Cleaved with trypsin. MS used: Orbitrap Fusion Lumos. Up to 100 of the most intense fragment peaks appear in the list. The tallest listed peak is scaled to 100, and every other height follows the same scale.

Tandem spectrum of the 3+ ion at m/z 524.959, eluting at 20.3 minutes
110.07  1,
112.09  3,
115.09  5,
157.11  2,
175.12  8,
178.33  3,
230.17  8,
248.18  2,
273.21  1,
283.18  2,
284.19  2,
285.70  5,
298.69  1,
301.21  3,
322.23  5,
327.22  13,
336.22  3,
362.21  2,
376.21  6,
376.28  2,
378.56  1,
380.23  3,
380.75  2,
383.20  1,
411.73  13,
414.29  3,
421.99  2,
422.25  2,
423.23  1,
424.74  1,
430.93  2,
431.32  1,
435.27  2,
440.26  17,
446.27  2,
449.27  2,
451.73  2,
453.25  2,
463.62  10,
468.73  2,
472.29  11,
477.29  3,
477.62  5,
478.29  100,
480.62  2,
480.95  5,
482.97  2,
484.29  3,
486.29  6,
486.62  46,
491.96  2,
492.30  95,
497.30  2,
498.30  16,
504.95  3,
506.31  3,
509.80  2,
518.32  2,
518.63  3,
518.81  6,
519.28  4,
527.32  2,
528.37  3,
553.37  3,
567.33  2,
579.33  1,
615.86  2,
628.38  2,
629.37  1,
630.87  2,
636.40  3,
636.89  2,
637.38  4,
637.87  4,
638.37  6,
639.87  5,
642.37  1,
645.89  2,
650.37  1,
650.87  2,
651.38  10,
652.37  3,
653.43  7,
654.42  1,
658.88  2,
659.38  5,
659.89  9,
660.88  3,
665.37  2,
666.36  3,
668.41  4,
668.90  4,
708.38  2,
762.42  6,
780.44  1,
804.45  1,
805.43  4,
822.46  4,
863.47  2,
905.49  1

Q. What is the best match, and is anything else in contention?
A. (tmt)-ALRT(ph)PERPPAR (high)

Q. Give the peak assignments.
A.
112.09: Imm-R-17
157.11: y1-18
175.12: y1
230.17: tag ion
273.21: a1
285.70: b3^2
298.69: y5^2
301.21: b1
327.22: b4-98^2
376.21: b4^2
383.20: int(PER)
411.73: y7^2
414.29: b2
422.25: y4-18
423.23: y4-17
424.74: b5^2
440.26: y4
453.25: y8-98^2
492.30: parent-98^3
518.32: b7-98^2
519.28: parent-17^3
553.37: b3-17
579.33: y5-17
653.43: b4-98
708.38: y6-17
804.45: y7-18
805.43: y7-17
822.46: y7
905.49: y8-98

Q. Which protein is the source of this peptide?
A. Tripartite motif-containing protein 72 (Trim72, Q1XH17), residues 402 to 412.